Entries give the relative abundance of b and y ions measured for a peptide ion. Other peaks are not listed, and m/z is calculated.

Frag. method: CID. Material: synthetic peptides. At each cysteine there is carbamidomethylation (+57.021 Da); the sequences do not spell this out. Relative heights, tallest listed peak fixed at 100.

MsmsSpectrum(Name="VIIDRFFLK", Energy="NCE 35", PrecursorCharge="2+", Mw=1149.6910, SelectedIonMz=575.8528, mz=np.array([213.160, 260.197, 299.190, 326.244, 355.721, 407.265, 413.235, 441.271, 446.258, 469.777, 526.319, 554.334, 597.372, 710.435, 744.440, 825.462, 891.509, 938.546, 1004.593, 1051.630]), intensity=np.array([22, 19, 3, 5, 5, 8, 4, 22, 7, 70, 45, 78, 8, 57, 12, 32, 62, 100, 92, 3]), ion=["b2", "y2", "b5++", "b3", "y5++", "y3", "y6++", "b4", "b7++", "y7++", "y8++", "y4", "b5", "y5", "b6", "y6", "b7", "y7", "b8", "y8"])

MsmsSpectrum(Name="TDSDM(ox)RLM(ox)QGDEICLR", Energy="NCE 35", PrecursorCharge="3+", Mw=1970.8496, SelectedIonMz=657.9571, mz=np.array([217.082, 281.163, 288.203, 304.114, 403.197, 418.184, 419.141, 448.234, 491.702, 495.737, 555.731, 561.318, 566.176, 569.255, 584.242, 625.797, 641.756, 690.360, 703.848, 706.277, 722.277, 762.819, 777.365, 805.387, 834.879, 835.361, 842.834, 862.409, 878.395, 899.376, 935.908, 982.397, 990.467, 1110.455, 1137.503, 1167.477, 1406.688, 1411.546]), intensity=np.array([7, 1, 1, 2, 1, 3, 2, 12, 8, 4, 8, 12, 4, 16, 6, 15, 17, 11, 4, 11, 4, 3, 21, 9, 23, 23, 2, 15, 100, 3, 7, 4, 10, 1, 1, 2, 1, 1]), ion=["b2", "y4++", "y2", "b3", "y6++", "b7++", "b4", "y3", "b8++", "y8++", "b9++", "y4", "b5", "y9++", "b10++", "y10++", "b11++", "y5", "y11++", "b12++", "b6", "b13++", "y12++", "y6", "y13++", "b7", "b14++", "y7", "y14++", "b15++", "y15++", "b8", "y8", "b9", "y9", "b10", "y11", "b12"])

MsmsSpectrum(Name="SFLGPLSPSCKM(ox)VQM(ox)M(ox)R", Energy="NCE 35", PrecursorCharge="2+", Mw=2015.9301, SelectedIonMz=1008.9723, mz=np.array([322.154, 348.192, 405.213, 469.190, 502.266, 566.242, 597.248, 609.759, 615.350, 658.285, 696.317, 701.801, 702.382, 710.852, 758.343, 774.881, 799.435, 806.869, 835.380, 843.352, 848.399, 886.467, 891.922, 965.456, 971.447, 1046.498, 1131.478, 1174.593, 1218.510, 1315.562, 1321.628, 1402.595, 1420.696, 1515.679, 1548.755, 1612.731, 1669.753, 1695.790, 1842.826]), intensity=np.array([2, 2, 5, 8, 5, 2, 19, 2, 9, 6, 10, 16, 16, 4, 2, 50, 3, 26, 49, 11, 3, 8, 37, 32, 9, 3, 5, 8, 4, 100, 9, 27, 12, 2, 12, 6, 3, 1, 4]), ion=["y2", "b3", "b4", "y3", "b5", "y8++", "y4", "y9++", "b6", "y10++", "y5", "y11++", "b7", "b13++", "y12++", "b14++", "b8", "y13++", "y14++", "y6", "b15++", "b9", "y15++", "y16++", "y7", "b10", "y8", "b11", "y9", "y10", "b12", "y11", "b13", "y12", "b14", "y13", "y14", "b15", "b16"])